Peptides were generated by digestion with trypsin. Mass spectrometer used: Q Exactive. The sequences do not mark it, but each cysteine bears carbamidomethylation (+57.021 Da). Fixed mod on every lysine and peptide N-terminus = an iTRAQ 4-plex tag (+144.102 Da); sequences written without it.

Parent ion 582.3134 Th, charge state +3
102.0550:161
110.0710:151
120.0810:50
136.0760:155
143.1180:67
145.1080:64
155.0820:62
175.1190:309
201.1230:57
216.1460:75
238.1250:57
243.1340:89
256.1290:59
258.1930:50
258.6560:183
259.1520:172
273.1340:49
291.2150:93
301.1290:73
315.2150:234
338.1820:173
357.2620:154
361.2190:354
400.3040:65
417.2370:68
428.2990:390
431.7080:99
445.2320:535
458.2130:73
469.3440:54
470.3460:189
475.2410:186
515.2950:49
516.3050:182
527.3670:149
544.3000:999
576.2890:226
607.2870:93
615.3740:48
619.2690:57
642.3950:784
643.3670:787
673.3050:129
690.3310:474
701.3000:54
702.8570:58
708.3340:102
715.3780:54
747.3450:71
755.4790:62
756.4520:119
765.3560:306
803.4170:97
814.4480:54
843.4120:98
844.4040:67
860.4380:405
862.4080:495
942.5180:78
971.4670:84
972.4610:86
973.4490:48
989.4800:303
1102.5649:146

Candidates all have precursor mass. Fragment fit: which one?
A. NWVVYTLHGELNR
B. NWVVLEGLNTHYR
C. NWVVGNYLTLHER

Option B.

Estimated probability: 99%
Peak annotations:
102.0550  E immonium
110.0710  H immonium
136.0760  Y immonium
145.1080  tag ion
175.1190  y1
238.1250  y3++
243.1340  int(LE)
259.1520  b1
273.1340  int(HY-CO)
301.1290  int(HY)
338.1820  y2
417.2370  a2
445.2320  b2
458.2130  y3-NH3
475.2410  y3
516.3050  a3
544.3000  b3
576.2890  y4
615.3740  a4
643.3670  b4
673.3050  y5-NH3
690.3310  y5
756.4520  b5
803.4170  y6
843.4120  y7-NH3
860.4380  y7
942.5180  b7
971.4670  y8-H2O
972.4610  y8-NH3
989.4800  y8
1102.5649  y9